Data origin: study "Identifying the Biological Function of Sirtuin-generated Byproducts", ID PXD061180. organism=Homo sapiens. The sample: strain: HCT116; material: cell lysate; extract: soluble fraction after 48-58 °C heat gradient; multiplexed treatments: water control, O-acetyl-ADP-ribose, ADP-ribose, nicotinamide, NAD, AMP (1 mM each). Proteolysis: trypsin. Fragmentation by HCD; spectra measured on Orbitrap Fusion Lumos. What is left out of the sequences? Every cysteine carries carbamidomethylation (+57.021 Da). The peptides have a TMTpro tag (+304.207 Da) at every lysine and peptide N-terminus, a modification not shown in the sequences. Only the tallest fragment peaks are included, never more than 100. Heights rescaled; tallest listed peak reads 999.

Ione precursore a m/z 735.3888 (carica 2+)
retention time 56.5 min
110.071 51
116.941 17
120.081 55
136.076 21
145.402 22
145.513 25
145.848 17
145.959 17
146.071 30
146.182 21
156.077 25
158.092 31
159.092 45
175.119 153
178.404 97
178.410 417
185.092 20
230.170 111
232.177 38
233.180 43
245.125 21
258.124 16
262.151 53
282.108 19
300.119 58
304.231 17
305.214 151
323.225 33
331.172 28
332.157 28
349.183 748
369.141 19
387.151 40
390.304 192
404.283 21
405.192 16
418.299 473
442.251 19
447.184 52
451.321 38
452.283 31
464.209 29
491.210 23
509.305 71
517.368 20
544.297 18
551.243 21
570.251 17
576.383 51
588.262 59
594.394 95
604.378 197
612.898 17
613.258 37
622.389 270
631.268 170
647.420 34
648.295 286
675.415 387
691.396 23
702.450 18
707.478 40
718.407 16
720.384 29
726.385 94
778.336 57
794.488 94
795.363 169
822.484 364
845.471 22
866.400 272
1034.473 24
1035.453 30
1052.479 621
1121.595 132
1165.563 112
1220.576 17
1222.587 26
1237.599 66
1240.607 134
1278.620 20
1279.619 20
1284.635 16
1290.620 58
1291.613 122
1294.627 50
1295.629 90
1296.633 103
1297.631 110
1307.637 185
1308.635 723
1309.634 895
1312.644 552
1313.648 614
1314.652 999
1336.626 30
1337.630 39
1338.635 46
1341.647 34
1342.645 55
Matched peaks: {"y1 +R": 175.119, "y2 +S": 262.151, "y3 +S": 349.183, "y4 +D": 464.209, "y5 +S": 551.243, "y6 +P": 648.295, "y7 +F": 795.363, "y8 +A": 866.400, "y9 +W": 1052.479, "b1 +L": 418.299, "b2 +W": 604.378, "b3 +A": 675.415, "b4 +F": 822.484, "b7 +PSD": 1121.595, "y1-NH3": 158.092, "y2-NH3": 245.125, "y3-H2O": 331.172, "y3-NH3": 332.157, "y4-NH3": 447.184, "y6-NH3": 631.268, "y7-NH3": 778.336, "y9-H2O": 1034.473, "y9-NH3": 1035.453, "a1": 390.304, "a2": 576.383, "a3": 647.420, "a4": 794.488, "precursor-H2O++": 726.385, "internal-PSD-H2O": 282.108, "internal-PSD": 300.119, "internal-PSDS": 387.151, "internal-WAF": 405.192, "imm F": 120.081, "imm W": 159.092, "intact tag": 305.214}
First choice: LWAFPSDSSR (prob. 99%)
Matched intensity: 42% | From protein: HMG box transcription factor BBX (BBX, Q8WY36) | Species: Homo sapiens | Stretches of unproven order: none